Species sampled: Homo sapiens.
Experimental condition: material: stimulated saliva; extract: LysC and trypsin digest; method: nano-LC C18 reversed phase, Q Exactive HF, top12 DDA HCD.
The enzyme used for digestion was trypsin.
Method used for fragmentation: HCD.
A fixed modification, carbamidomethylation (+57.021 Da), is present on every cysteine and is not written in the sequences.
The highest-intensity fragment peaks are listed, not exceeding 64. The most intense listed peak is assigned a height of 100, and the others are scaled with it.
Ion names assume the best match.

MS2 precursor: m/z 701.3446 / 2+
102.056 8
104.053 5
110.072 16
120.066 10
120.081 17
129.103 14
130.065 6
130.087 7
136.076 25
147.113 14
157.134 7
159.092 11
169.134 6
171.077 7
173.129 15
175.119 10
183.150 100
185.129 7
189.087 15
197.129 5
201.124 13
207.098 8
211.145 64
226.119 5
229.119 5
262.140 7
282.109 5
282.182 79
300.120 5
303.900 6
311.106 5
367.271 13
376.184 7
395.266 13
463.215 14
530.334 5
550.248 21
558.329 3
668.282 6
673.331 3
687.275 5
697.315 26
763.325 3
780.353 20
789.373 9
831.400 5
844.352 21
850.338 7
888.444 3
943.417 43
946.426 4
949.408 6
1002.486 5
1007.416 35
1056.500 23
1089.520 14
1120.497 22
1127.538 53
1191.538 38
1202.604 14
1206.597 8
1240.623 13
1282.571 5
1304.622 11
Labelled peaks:
104.053 → Imm-M
120.081 → Imm-F
129.103 → y1-H2O
130.087 → y1-NH3
136.076 → Imm-Y
147.113 → y1
157.134 → internal LA-CO
183.150 → a2
185.129 → internal LA
211.145 → b2
262.140 → y2
282.182 → b3
311.106 → internal YM[Oxidation]
367.271 → a4
376.184 → y3
395.266 → b4
463.215 → y4
530.334 → a5
550.248 → y5
558.329 → b5
697.315 → y6
780.353 → y7-CH4SO
844.352 → y7
943.417 → y8-CH4SO
1007.416 → y8
1056.500 → y9-CH4SO
1120.497 → y9
1127.538 → y10-CH4SO
1191.538 → y10
1240.623 → y11-CH4SO
1304.622 → y11
Candidates, best first:
* PLALYM[Oxidation]FSSNDK, probability 99%
Mods: oxidation on M6
Formula: C63H96N14O20S
Error: +7.2 ppm
Matched intensity: 74%
Taxon: Homo sapiens
Precursor neutral mass: 1400.675 Da
Stretches of unproven order: none